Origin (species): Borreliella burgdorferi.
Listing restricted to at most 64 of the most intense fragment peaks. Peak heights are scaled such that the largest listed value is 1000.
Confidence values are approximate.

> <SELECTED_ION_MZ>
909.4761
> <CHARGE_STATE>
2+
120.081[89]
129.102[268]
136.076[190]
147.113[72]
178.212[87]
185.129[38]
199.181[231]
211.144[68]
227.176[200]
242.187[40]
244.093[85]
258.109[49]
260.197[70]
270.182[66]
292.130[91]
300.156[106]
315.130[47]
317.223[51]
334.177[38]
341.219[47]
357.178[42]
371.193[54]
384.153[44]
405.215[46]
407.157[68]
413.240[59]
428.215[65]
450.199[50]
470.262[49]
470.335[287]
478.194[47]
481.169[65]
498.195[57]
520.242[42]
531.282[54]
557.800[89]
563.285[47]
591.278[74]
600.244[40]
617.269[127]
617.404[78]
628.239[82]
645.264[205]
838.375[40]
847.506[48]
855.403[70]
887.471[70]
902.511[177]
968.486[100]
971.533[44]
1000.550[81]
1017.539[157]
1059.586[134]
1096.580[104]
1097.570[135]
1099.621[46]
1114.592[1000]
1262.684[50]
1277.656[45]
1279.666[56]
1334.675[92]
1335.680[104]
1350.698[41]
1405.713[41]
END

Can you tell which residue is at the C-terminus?
Lysine, symbol K.

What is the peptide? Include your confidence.
LLADAGYPN[+0.9840]GNNFPLLK
ID confidence: 95%

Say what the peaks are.
120.08 imm F
129.10 y1-H2O
136.08 imm Y
147.11 y1
185.13 int LA
199.18 a2
211.14 int PL
227.18 b2
242.19 y2-H2O
244.09 int DAG
258.11 int ADA
260.20 y2
292.13 int AGY
300.16 int LAD
315.13 int ADAG
371.19 int LADA
384.15 int PN[+0.9840]GN
407.16 int DAGY
413.24 b4
470.34 y4
498.20 int PN[+0.9840]GNN
557.80 y10++
617.40 y5
645.26 int PN[+0.9840]GNNF
902.51 y8
1017.54 y9
1097.57 y10-NH3
1114.59 y10
1277.66 y11
1334.68 y12
1335.68 y12 isotope
1405.71 y13

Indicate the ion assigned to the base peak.
The peak at m/z 1114.592 is y10: the last 10 residues (PNGNNFPLLK), charge 1+.

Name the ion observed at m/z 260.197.
The peak at m/z 260.197 is y2: the last 2 residues (LK), charge 1+.